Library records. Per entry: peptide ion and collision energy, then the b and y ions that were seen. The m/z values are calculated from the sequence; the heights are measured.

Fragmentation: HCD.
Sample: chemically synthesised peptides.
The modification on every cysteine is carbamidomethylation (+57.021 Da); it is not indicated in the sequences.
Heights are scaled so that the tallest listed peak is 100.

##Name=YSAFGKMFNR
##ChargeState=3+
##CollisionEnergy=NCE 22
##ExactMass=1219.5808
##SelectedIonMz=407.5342
| mz | Relative | Annotation |
| ----- | ----- | ----- |
| 175.119 | 3 | y1 |
| 251.103 | 11 | b2 |
| 284.139 | 1 | y4²⁺ |
| 289.162 | 1 | y2 |
| 322.140 | 1 | b3 |
| 348.187 | 2 | y5²⁺ |
| 376.697 | 10 | y6²⁺ |
| 436.230 | 7 | y3 |
| 450.231 | 26 | y7²⁺ |
| 485.750 | 64 | y8²⁺ |
| 529.266 | 100 | y9²⁺ |
| 567.271 | 10 | y4 |
| 695.366 | 1 | y5 |
| 752.387 | 7 | y6 |
| 899.456 | 1 | y7 |

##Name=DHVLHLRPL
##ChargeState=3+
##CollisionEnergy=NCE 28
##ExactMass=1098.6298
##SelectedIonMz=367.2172
| mz | Relative | Annotation |
| ----- | ----- | ----- |
| 132.102 | 5 | y1 |
| 229.155 | 17 | y2 |
| 249.674 | 1 | y4²⁺ |
| 253.093 | 12 | b2 |
| 301.656 | 6 | b5²⁺ |
| 318.203 | 50 | y5²⁺ |
| 352.162 | 19 | b3 |
| 374.745 | 14 | y6²⁺ |
| 385.256 | 36 | y3 |
| 424.279 | 21 | y7²⁺ |
| 465.246 | 9 | b4 |
| 484.775 | 2 | b8²⁺ |
| 492.809 | 17 | y8²⁺ |
| 498.340 | 100 | y4 |
| 602.305 | 3 | b5 |
| 635.399 | 27 | y5 |
| 748.483 | 10 | y6 |
| 847.551 | 2 | y7 |

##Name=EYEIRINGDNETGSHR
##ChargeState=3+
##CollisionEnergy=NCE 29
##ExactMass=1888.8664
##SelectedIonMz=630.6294
| mz | Relative | Annotation |
| ----- | ----- | ----- |
| 175.119 | 35 | y1 |
| 293.113 | 12 | b2 |
| 456.231 | 60 | y4 |
| 557.279 | 77 | y5 |
| 678.324 | 25 | y12²⁺ |
| 686.322 | 23 | y6 |
| 734.866 | 44 | y13²⁺ |
| 799.388 | 100 | y14²⁺ |
| 800.365 | 29 | y7 |
| 880.919 | 14 | y15²⁺ |
| 1090.516 | 15 | b9 |

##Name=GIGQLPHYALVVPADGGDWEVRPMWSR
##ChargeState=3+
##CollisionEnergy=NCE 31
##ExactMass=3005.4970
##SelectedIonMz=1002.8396
| mz | Relative | Annotation |
| ----- | ----- | ----- |
| 171.113 | 25 | b2 |
| 175.119 | 29 | y1 |
| 356.193 | 31 | b4 |
| 466.250 | 16 | y7²⁺ |
| 469.277 | 23 | b5 |
| 623.811 | 47 | y9²⁺ |
| 676.324 | 21 | y5 |
| 703.389 | 12 | b7 |
| 738.346 | 100 | y12²⁺ |
| 866.452 | 24 | b8 |
| 879.904 | 57 | y15²⁺ |
| 929.439 | 27 | y16²⁺ |
| 937.489 | 29 | b9 |
| 978.973 | 25 | y17²⁺ |
| 1035.515 | 31 | y18²⁺ |
| 1050.573 | 7 | b10 |
| 1071.033 | 56 | y19²⁺ |
| 1149.641 | 14 | b11 |
| 1152.565 | 36 | y20²⁺ |
| 1246.615 | 16 | y9 |
| 1248.710 | 25 | b12 |
| 1269.621 | 74 | y22²⁺ |
| 1326.163 | 8 | y23²⁺ |
| 1475.685 | 14 | y12 |
| 1531.827 | 7 | b15 |

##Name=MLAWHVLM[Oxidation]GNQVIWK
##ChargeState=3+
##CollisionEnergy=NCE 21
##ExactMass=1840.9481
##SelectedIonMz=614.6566
| mz | Relative | Annotation |
| ----- | ----- | ----- |
| 147.113 | 4 | y1 |
| 245.132 | 19 | b2 |
| 316.169 | 2 | b3 |
| 333.192 | 6 | y2 |
| 369.691 | 1 | b6²⁺ |
| 426.233 | 1 | b7²⁺ |
| 446.276 | 3 | y3 |
| 496.255 | 1 | y8²⁺ |
| 499.751 | 4 | b8²⁺ |
| 545.345 | 1 | y4 |
| 552.797 | 2 | y9²⁺ |
| 649.313 | 6 | b11²⁺ |
| 670.861 | 6 | y11²⁺ |
| 673.403 | 3 | y5 |
| 698.847 | 6 | b12²⁺ |
| 738.376 | 1 | b6 |
| 755.389 | 5 | b13²⁺ |
| 763.900 | 11 | y12²⁺ |
| 787.446 | 1 | y6 |
| 799.419 | 100 | y13²⁺ |
| 844.468 | 6 | y7 |
| 848.429 | 2 | b14²⁺ |
| 851.460 | 1 | b7 |
| 855.961 | 33 | y14²⁺ |
| 991.503 | 3 | y8 |
| 1104.587 | 1 | y9 |

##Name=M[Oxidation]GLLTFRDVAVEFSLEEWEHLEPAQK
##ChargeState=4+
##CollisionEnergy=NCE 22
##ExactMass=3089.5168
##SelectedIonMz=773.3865
| mz | Relative | Annotation |
| ----- | ----- | ----- |
| 205.064 | 7 | b2 |
| 318.148 | 38 | b3 |
| 443.261 | 7 | y4 |
| 476.248 | 7 | y8²⁺ |
| 525.276 | 20 | b9²⁺ |
| 560.795 | 50 | b10²⁺ |
| 610.329 | 32 | b11²⁺ |
| 674.850 | 60 | b12²⁺ |
| 698.331 | 32 | y11²⁺ |
| 748.384 | 11 | b13²⁺ |
| 754.873 | 37 | y12²⁺ |
| 791.900 | 8 | b14²⁺ |
| 798.389 | 73 | y13²⁺ |
| 871.923 | 100 | y14²⁺ |
| 887.438 | 52 | y22³⁺ |
| 925.133 | 87 | y23³⁺ |
| 936.444 | 77 | y15²⁺ |
| 981.834 | 10 | y25³⁺ |
| 985.978 | 25 | y16²⁺ |
| 1021.497 | 53 | y17²⁺ |
| 1049.545 | 10 | b9 |
| 1120.582 | 8 | b10 |

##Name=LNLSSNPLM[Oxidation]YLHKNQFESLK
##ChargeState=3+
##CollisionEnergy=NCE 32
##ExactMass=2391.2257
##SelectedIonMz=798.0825
| mz | Relative | Annotation |
| ----- | ----- | ----- |
| 147.113 | 17 | y1 |
| 228.134 | 100 | b2 |
| 341.218 | 10 | b3 |
| 347.229 | 12 | y3 |
| 623.340 | 8 | y5 |
| 777.393 | 9 | y12²⁺ |
| 865.441 | 13 | y7 |
| 882.461 | 52 | y14²⁺ |
| 939.483 | 16 | y15²⁺ |
| 982.999 | 25 | y16²⁺ |
| 993.536 | 12 | y8 |
| 1026.515 | 49 | y17²⁺ |
| 1083.057 | 34 | y18²⁺ |
| 1123.567 | 7 | b19²⁺ |
| 1130.595 | 18 | y9 |
| 1140.078 | 9 | y19²⁺ |
| 1243.679 | 7 | y10 |